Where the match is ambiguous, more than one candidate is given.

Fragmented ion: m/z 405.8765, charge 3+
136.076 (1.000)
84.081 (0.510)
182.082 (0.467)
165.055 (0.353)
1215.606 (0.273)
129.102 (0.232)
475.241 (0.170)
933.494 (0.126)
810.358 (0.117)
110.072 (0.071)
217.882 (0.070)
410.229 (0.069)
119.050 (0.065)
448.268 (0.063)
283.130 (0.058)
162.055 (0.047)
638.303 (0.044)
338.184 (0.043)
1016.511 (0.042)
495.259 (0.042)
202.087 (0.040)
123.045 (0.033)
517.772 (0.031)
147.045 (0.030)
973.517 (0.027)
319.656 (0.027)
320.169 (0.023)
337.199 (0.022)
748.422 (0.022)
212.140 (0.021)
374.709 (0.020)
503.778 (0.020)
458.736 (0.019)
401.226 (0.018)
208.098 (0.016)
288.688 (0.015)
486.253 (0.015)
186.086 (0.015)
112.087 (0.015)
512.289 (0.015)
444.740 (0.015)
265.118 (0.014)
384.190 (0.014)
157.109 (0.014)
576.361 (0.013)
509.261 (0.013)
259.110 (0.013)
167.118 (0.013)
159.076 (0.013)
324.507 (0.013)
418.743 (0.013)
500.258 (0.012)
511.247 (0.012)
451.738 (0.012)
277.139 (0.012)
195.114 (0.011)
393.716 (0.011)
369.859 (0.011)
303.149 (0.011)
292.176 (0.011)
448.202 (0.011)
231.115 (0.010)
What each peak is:
- imm(K-NH3), 84.08
- imm(R-NH3), 112.09
- imm(Y), 136.08
- y1, 182.08
- internal AN, 186.09
- y2-H2O, 265.12
- y2, 283.13
- b4²⁺, 288.69
- a2, 292.18
- b2-NH3, 303.15
- b2, 320.17
- b6²⁺, 374.71
- b7-H2O²⁺, 401.23
- b7²⁺, 410.23
- b3, 448.27
- b8-NH3²⁺, 458.74
- b9-NH3²⁺, 509.26
- b9²⁺, 517.77
- b4, 576.36
- b6, 748.42
- b8, 933.49
Proposed peptides:
  RYKKGDANTY	secure
Modifications: none; Chemical formula: C53H82N16O17; Precursor mass error: +2.7 ppm; Intensity explained: 55%

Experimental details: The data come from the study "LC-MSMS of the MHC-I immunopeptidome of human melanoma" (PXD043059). The material is from Homo sapiens. Sample conditions: extract: MHC class I immunoprecipitated peptides. Enzyme: none (no digestion step). Acquisition was done on orbitrap.